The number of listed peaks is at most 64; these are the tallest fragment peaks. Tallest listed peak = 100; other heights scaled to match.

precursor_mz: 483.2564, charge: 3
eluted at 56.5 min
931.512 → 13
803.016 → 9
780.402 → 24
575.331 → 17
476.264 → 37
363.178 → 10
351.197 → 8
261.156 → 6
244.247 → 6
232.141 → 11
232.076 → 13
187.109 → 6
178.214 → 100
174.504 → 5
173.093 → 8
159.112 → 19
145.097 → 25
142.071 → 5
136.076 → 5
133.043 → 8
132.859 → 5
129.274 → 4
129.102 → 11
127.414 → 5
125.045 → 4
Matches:
- TAC(cam)AINK(gg)VLMGR (prob. 99%)
Precursor error: +2.6 ppm; Order not shown by the fragments: T1-A2, C3-I5, N6-K7, G11-R12
Peaks accounted for: y2 (232.141); y3 (363.178); y4 (476.264); y5 (575.331); y7 (931.512); b2 (173.093); a2 (145.097); Imm-C(cam) (133.043)

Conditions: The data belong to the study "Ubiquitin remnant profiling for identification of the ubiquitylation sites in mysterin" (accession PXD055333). Species: Homo sapiens. Conditions of this sample: strain: HEK293T; material: cells; extract: K-ε-GG ubiquitin remnant peptide enrichment. For digestion, trypsin was used. How were the spectra acquired? On Orbitrap Fusion Lumos, using HCD.